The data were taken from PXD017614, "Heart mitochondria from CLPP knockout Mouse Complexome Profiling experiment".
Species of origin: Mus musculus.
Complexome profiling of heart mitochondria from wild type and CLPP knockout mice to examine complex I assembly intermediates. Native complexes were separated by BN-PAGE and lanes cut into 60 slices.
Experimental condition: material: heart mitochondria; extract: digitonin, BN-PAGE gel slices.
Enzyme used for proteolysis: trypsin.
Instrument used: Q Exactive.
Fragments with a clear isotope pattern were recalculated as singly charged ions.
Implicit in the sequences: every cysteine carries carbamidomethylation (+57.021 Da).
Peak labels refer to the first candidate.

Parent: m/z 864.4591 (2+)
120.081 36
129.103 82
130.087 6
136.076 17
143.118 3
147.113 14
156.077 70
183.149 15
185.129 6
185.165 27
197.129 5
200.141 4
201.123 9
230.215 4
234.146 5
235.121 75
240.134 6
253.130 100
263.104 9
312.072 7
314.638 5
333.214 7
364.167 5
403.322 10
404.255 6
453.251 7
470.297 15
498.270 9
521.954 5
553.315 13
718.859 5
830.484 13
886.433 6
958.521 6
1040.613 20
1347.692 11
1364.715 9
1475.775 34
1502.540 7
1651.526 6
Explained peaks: 253.13 y2, 235.12 y2-H2O, 156.08 y1, 120.08 F immonium, 1475.78 b12, 136.08 Y immonium, 553.32 b5, 1347.69 b11
Candidates:
* LRAPDLEYLFEKPH - 0.90
Formula: C81H122N20O22 | Precursor mass error: -0.4 ppm | Source protein: Succinate dehydrogenase assembly factor 2, mitochondrial (Sdhaf2, Q8C6I2) | Protein positions: 151-164 | Taxon: Mus musculus